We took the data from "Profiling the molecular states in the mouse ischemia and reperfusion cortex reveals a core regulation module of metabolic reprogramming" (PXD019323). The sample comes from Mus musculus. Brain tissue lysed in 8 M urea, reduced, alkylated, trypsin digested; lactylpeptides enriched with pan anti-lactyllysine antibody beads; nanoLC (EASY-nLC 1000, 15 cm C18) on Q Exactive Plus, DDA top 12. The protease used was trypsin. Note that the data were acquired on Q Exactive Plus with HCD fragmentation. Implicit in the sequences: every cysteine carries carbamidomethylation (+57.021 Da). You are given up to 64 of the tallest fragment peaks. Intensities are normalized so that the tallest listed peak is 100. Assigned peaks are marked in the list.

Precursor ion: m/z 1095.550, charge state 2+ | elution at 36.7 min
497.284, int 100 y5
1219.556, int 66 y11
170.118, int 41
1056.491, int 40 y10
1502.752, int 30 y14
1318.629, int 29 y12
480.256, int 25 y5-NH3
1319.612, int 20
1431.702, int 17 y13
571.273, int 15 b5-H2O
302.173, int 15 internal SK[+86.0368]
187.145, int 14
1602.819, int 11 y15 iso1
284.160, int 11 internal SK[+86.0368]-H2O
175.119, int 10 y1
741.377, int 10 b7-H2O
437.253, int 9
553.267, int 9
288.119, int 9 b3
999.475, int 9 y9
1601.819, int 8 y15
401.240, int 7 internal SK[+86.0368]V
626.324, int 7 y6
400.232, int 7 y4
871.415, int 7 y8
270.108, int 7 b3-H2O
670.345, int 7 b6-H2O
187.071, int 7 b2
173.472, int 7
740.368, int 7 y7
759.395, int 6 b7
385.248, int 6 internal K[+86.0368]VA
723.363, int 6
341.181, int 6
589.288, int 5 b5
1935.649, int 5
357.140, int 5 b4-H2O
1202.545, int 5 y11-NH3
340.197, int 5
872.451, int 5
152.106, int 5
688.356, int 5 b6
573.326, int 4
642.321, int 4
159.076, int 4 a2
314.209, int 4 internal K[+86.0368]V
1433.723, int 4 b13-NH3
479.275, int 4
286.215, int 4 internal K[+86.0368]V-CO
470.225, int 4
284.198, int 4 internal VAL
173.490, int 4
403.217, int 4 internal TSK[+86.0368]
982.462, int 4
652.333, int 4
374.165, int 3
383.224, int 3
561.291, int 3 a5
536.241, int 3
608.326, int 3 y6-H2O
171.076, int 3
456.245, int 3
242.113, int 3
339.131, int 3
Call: DATSK[+86.0368]VALVYGQMNEPPGAR
ID confidence: 90%
Next best: none found
Mods: hydroxyisobutyrylation on K5
Share of listed intensity explained: 74%
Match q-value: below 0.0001
Protein match: ATP synthase F(1) complex catalytic subunit beta, mitochondrial (Atp5f1b, P56480)
Protein positions: 260-279
Observed mass: 2189.085 Da
Order taken from the database: D1-A2, S4-K5, P17-A19